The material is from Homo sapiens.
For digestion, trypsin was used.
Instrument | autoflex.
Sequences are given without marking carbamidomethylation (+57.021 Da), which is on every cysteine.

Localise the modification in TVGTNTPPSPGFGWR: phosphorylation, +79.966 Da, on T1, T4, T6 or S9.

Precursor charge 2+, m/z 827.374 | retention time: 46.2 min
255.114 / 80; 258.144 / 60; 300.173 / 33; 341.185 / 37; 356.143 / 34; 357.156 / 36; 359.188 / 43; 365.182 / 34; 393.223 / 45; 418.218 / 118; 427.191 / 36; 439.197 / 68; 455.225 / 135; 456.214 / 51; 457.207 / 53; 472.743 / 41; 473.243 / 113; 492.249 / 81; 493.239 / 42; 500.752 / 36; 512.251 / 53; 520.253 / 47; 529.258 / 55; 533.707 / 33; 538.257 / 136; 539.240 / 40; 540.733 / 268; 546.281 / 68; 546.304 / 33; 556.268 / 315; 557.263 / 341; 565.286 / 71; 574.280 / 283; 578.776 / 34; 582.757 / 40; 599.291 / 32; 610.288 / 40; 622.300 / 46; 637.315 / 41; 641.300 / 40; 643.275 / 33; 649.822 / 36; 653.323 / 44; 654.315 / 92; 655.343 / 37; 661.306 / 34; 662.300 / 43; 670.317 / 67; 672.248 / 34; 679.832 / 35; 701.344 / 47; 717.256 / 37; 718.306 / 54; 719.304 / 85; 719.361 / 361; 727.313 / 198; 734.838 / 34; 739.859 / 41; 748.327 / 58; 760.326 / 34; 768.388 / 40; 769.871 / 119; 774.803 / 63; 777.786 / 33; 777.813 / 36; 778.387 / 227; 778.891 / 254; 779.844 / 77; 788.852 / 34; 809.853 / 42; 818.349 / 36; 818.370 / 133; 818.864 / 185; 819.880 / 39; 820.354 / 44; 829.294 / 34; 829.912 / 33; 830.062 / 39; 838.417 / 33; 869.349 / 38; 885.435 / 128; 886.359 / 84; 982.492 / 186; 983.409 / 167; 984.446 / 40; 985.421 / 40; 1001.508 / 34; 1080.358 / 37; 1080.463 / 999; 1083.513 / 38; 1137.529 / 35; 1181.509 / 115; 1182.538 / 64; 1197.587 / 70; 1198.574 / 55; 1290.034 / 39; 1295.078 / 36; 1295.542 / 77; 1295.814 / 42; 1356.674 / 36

Take y(9)++ at 540.733, b(6) at 574.280 and y(9) at 1080.463: this evidence fits S9 and not T6. It is S9, and not T4, that fits y(9)++ at 540.733, b(6) at 574.280 and y(9) at 1080.463. Looking at y(9)++ at 540.733, b(6) at 574.280 and y(9) at 1080.463, the match is with S9, not with T1. The modification sits at S9, so the peptide is TVGTNTPPS[Phospho]PGFGWR.

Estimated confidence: 0.99
Ions assigned: b(3) 258.14; b(4)-H2O 341.19; b(4) 359.19; y(3) 418.22; b(5)-H2O 455.23; y(9)++ 540.73; b(6)-H2O 556.27; y(4) 565.29; b(6) 574.28; y(11)-H3PO4++ 599.29; y(5) 622.30; y(12)-H3PO4++ 649.82; b(7)-H2O 653.32; b(7)-NH3 654.32; y(13)-H2O++ 718.31; y(6) 719.36; y(13)++ 727.31; b(8) 768.39; p-H3PO4++ 778.39; p-H3PO4++ 13C 778.89; p-H2O++ 818.37; p-NH3++ 818.86; y(8)-H3PO4 885.44; y(7) 886.36; y(9)-H3PO4 982.49; y(8) 983.41; y(9) 1080.46; y(10) 1181.51; y(11)-H3PO4 1197.59; y(11) 1295.54